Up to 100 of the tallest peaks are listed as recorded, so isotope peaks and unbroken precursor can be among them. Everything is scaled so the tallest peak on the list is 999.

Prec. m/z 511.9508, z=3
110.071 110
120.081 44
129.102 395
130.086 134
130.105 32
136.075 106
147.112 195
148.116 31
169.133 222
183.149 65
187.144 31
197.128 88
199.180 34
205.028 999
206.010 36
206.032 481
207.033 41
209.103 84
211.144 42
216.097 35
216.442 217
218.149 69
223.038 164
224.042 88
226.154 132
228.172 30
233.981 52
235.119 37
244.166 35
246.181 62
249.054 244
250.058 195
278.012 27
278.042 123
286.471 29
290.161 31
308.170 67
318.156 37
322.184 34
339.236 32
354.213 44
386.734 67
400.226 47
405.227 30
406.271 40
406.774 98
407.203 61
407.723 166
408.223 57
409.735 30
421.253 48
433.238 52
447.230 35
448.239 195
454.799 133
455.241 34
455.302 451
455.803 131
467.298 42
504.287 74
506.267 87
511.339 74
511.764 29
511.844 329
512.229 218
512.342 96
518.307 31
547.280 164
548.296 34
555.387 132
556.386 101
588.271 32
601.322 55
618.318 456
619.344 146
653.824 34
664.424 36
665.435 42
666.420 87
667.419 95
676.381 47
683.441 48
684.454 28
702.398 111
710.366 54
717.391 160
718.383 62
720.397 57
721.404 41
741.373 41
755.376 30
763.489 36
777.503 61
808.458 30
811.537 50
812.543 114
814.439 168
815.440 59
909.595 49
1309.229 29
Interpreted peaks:
y1: 147.11
y2: 218.15
y4: 433.24
y5: 547.28
y6: 618.32
y7: 717.39
y8: 814.44
y8^2: 407.72
b4: 407.20
b5: 506.27
b6: 619.34
b7: 720.40
y1-H2O: 129.10
y1-NH3: 130.09
b3-H2O: 318.16
b7-H2O: 702.40
b8-H2O^2: 400.23
a3: 308.17
int HAVL: 421.25
int PHAVL: 518.31
imm. H: 110.07
y1-H2O 13C: 130.11
y1 13C: 148.12
y8^2 13C: 408.22
b7 13C: 721.40
y8 13C: 815.44
Peptide call: TPHAVLTPVANSQAK (prob. 99%)
Modified residues: none
Elemental formula: C67H112N20O21
Monoisotopic mass: 1532.8311 Da
Explained intensity: 29%
Cleavages seen: 10 of 14
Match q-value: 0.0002
Protein match: Nuclear pore complex protein Nup214 (Nup214, Q80U93)
Residues: 1156-1170
Precursor neutral mass: 1532.831 Da
Likely co-fragmented peptide: LPKQPVIVK/2 at m/z 511.34, with b2 211.14, y2 246.18, b3 339.24, b4 467.30, y5 555.39, y6 683.44, y7 811.54

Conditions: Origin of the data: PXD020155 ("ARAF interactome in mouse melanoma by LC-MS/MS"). Sample origin: Mus musculus. Conditions of this sample: strain: NRAS-mutated mouse melanoma cells; material: cultured melanoma cells; medium: HAM F-12 with 10% fetal bovine serum; extract: anti-ARAF immunoprecipitation, on-bead tryptic digest. Protein cleavage by trypsin. The instrument in this experiment was Q Exactive HF-X; ions were fragmented by HCD.